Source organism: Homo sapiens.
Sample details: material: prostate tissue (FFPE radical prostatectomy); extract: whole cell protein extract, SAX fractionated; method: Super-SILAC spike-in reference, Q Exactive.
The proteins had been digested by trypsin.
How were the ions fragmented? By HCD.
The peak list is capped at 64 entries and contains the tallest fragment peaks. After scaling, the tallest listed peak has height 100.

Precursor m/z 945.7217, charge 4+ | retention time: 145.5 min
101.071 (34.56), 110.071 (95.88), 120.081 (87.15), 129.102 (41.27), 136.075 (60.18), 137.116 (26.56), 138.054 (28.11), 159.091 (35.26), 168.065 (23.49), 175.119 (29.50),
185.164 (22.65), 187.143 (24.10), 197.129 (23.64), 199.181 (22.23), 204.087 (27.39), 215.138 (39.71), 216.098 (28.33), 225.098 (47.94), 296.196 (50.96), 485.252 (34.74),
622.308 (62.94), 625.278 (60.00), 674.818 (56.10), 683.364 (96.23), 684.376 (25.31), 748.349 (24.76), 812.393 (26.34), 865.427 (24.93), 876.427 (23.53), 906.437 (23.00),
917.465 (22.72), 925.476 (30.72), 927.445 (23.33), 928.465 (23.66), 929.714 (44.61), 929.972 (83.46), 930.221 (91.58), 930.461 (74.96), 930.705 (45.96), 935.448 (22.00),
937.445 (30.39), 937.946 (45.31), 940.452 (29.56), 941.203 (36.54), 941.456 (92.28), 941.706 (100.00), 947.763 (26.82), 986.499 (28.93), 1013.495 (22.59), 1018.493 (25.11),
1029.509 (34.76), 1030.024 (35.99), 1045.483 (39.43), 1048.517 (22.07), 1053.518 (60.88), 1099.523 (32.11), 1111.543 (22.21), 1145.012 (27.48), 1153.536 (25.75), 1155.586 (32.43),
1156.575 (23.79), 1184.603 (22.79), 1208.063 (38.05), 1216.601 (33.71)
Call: HSLFHPEDTGQVFQVSHSFPHPLYDM[Oxidation]SLLKNR
P(correct): 90%
Modified residues: oxidation on M26; Chemical formula: C171H251N47O49S; Mass error: +6.9 ppm; Explained intensity: 55%; Bond coverage: 12 of 31; Protein: Prostate-specific antigen (KLK3, P07288); Location: 78-109; Observed mass: 3778.858 Da; Stretches of unproven order: H1-S2, L3-F4, P6-Q11, S16-H17, S18-H21, P22-L23, Y24-N31
Matched peaks:
101.071 (34.56) = Imm-Q, 110.071 (95.88) = Imm-H, 120.081 (87.15) = Imm-F, 129.102 (41.27) = ?, 136.075 (60.18) = Imm-Y, 137.116 (26.56) = ?, 138.054 (28.11) = ?, 159.091 (35.26) = ?, 168.065 (23.49) = ?, 175.119 (29.50) = y(1),
185.164 (22.65) = ?, 187.143 (24.10) = ?, 197.129 (23.64) = ?, 199.181 (22.23) = ?, 204.087 (27.39) = ?, 215.138 (39.71) = ?, 216.098 (28.33) = ?, 225.098 (47.94) = b(2), 296.196 (50.96) = ?, 485.252 (34.74) = b(4),
622.308 (62.94) = b(5), 625.278 (60.00) = b(11) 2+, 674.818 (56.10) = b(12) 2+, 683.364 (96.23) = y(11) 2+, 684.376 (25.31) = ?, 748.349 (24.76) = b(13) 2+, 812.393 (26.34) = b(14) 2+, 865.427 (24.93) = y(14)-NH3 2+, 876.427 (23.53) = ?, 906.437 (23.00) = ?,
917.465 (22.72) = y(15) 2+, 925.476 (30.72) = ?, 927.445 (23.33) = ?, 928.465 (23.66) = ?, 929.714 (44.61) = precursor-CH4SO 4+, 929.972 (83.46) = precursor-CH4SO 4+ isotope, 930.221 (91.58) = precursor-CH4SO 4+ 2nd isotope, 930.461 (74.96) = ?, 930.705 (45.96) = ?, 935.448 (22.00) = ?,
937.445 (30.39) = ?, 937.946 (45.31) = ?, 940.452 (29.56) = ?, 941.203 (36.54) = precursor-H2O 4+, 941.456 (92.28) = precursor-NH3 4+, 941.706 (100.00) = precursor-NH3 4+ isotope, 947.763 (26.82) = ?, 986.499 (28.93) = ?, 1013.495 (22.59) = ?, 1018.493 (25.11) = ?,
1029.509 (34.76) = y(17) 2+, 1030.024 (35.99) = ?, 1045.483 (39.43) = ?, 1048.517 (22.07) = ?, 1053.518 (60.88) = y(27) 3+, 1099.523 (32.11) = ?, 1111.543 (22.21) = ?, 1145.012 (27.48) = ?, 1153.536 (25.75) = ?, 1155.586 (32.43) = y(9),
1156.575 (23.79) = ?, 1184.603 (22.79) = ?, 1208.063 (38.05) = b(21) 2+, 1216.601 (33.71) = y(20) 2+